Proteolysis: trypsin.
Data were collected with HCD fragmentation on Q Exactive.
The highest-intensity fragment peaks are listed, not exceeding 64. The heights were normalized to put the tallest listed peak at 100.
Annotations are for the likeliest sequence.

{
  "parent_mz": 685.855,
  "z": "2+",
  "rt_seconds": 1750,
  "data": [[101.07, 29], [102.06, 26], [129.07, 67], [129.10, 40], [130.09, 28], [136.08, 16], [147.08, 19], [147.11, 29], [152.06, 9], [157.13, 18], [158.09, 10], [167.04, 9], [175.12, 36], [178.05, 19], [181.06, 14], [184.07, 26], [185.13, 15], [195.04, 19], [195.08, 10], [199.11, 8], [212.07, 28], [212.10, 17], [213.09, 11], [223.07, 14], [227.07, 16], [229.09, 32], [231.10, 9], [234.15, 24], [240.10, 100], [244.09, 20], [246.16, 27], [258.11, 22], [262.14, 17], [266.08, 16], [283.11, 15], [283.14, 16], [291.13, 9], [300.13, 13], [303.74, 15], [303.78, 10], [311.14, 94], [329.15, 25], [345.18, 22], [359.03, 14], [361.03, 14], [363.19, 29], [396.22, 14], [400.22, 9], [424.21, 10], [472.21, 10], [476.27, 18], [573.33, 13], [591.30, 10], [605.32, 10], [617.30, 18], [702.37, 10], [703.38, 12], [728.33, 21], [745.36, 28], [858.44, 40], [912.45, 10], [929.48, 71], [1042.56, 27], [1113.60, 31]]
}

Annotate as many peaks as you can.
101.07 [imm(Q)]; 102.06 [a1]; 157.13 [internal AL-28]; 158.09 [y1-17]; 175.12 [y1]; 185.13 [internal AL]; 240.10 [b2-18]; 244.09 [internal NE]; 246.16 [y2]; 258.11 [b2]; 311.14 [b3-18]; 329.15 [b3]; 424.21 [b4-18]; 472.21 [y4-17]; 617.30 [y5]; 728.33 [y6-17]; 745.36 [y6]; 858.44 [y7]; 912.45 [y8-17]; 929.48 [y8]; 1042.56 [y9]; 1113.60 [y10]

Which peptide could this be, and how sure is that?
EQALALQQNEAR
Match confidence: confident, 99%
Likely also present: NNASTEYDLTDK (2+, m/z 685.81): 147.11 [y1]; 229.09 [b2]; 262.14 [y2]; 300.13 [b3]; 363.19 [y3]; 476.27 [y4]; 591.30 [y5]